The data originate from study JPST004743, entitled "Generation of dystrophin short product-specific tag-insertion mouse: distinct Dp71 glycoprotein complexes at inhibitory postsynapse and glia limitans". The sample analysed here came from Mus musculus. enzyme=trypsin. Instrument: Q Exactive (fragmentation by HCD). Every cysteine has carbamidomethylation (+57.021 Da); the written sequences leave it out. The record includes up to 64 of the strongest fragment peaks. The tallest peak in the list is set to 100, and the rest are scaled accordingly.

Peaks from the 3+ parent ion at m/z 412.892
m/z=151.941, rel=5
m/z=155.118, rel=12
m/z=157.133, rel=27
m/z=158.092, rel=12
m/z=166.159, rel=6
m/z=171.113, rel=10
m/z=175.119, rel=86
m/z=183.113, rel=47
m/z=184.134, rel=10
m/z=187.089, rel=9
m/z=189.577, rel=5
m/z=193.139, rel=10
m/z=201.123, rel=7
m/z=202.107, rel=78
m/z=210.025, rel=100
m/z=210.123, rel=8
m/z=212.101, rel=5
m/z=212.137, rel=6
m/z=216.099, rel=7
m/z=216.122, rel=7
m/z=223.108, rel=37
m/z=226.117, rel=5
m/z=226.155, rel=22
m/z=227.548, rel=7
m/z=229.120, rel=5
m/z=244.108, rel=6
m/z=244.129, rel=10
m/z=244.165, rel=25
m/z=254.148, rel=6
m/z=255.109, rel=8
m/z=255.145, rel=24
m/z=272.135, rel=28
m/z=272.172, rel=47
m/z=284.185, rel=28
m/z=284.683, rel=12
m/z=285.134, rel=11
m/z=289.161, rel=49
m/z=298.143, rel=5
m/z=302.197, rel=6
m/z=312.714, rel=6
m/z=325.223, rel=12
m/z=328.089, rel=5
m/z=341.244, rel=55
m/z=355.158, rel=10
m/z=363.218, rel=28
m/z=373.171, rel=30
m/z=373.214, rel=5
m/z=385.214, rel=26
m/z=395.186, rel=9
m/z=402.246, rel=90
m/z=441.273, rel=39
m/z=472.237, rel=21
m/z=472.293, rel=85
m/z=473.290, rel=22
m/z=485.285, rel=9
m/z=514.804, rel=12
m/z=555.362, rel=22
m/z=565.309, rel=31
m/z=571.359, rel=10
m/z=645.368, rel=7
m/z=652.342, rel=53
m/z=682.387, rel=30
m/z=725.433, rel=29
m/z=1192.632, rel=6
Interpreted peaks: 175.119 is y1+ +R | 289.161 is y2+ +N | 402.246 is y3+ +L | 565.309 is y4+ +Y | 652.342 is y5+ +S | 244.129 is b2+ +DK | 373.171 is b3+ +E | 187.089 is b3++ | 472.237 is b4+ +V | 158.092 is y1-NH3+ | 272.135 is y2-NH3+ | 226.117 is b2-H2O+ | 355.158 is b3-H2O+
ID: DKEVLSYLNR (confident, 99%)
Molecular formula: C54H89N15O18 | Monoisotopic mass: 1235.6510 Da | Bonds covered: 8 of 9 | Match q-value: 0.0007 | Protein's organism: Mus musculus | Residues the ladder does not order: D1-K2